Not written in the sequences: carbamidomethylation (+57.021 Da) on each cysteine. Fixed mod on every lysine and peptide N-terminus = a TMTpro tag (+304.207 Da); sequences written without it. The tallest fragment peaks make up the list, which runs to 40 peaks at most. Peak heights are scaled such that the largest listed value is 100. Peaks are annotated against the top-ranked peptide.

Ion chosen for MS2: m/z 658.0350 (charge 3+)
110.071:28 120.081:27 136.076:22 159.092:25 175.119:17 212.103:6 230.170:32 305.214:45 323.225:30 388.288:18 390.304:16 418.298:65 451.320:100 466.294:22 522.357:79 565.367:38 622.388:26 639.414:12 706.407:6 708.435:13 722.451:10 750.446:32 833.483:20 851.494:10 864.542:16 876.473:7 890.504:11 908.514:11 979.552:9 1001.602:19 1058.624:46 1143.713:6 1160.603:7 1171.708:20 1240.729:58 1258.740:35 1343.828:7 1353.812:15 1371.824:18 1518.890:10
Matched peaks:
- 451.320: y1
- 522.357: y2
- 418.298: b1
- 305.214: tag ion
- 565.367: b2
- 750.446: b4
- 120.081: imm(F)
- 622.388: b3
- 159.092: imm(W)
- 833.483: b5-H2O
- 390.304: a1
- 708.435: y3
- 908.514: b6
- 890.504: b6-H2O
- 722.451: a4
- 851.494: b5
- 979.552: b7
Shortlist:
- IFGQTGAGNNWAK	0.99
Mods: only the fixed ones; Formula: C77[13C]14H140N20[15N]4O24; Theoretical neutral mass: 1971.0823 Da; Matched intensity: 54%; Neutral mass: 1971.083 Da; Termini: one end was not made by the enzyme

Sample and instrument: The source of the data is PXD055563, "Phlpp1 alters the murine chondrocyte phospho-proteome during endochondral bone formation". The sample was taken from Mus musculus. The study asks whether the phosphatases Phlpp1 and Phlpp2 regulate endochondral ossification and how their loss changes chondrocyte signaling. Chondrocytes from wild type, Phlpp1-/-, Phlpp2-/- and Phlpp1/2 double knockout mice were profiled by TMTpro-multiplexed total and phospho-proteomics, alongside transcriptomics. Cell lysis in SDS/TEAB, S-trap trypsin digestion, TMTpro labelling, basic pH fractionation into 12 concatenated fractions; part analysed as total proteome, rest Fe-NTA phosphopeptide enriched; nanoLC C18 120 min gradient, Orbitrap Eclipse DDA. Sample conditions: material: chondrocytes; extract: total protein (unenriched); fraction: 08. The digesting enzyme was trypsin.